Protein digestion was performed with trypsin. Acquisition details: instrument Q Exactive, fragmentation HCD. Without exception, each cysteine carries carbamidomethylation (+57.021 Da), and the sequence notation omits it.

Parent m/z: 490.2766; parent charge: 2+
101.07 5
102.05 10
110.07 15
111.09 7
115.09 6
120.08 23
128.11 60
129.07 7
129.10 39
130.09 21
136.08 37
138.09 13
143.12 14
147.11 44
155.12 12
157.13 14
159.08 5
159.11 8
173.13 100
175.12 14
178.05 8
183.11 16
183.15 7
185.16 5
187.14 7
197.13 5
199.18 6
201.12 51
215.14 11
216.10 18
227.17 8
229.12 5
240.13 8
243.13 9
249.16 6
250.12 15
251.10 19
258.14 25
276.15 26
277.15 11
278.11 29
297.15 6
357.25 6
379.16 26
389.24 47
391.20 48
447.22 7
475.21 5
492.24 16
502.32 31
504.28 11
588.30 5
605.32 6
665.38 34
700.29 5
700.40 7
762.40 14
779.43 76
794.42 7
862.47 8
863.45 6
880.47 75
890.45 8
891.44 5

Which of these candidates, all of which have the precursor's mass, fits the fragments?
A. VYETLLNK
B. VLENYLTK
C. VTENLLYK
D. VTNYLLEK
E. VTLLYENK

Choose D, VTNYLLEK. b and y ions matched in the spectrum: 2 for A, 2 for B, 4 for C, 8 for D and 4 for E.

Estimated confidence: 99%
Fragment ions: 102.05 -> imm(E) | 129.10 -> y1-H2O+ | 130.09 -> y1-NH3+ | 136.08 -> imm(Y) | 147.11 -> y1+ | 173.13 -> a2+ | 183.11 -> b2-H2O+ | 199.18 -> int(LL-CO) | 201.12 -> b2+ | 215.14 -> int(LE-CO) | 216.10 -> int(TN) | 227.17 -> int(LL) | 243.13 -> int(LE) | 249.16 -> int(YL-CO) | 250.12 -> int(NY-CO) | 258.14 -> y2-H2O+ | 276.15 -> y2+ | 277.15 -> int(YL) | 278.11 -> int(NY) | 297.15 -> b3-H2O+ | 379.16 -> int(TNY) | 389.24 -> y3+ | 391.20 -> int(NYL) | 492.24 -> int(TNYL) | 502.32 -> y4+ | 504.28 -> int(NYLL) | 665.38 -> y5+ | 762.40 -> y6-NH3+ | 779.43 -> y6+ | 862.47 -> y7-H2O+ | 863.45 -> y7-NH3+ | 880.47 -> y7+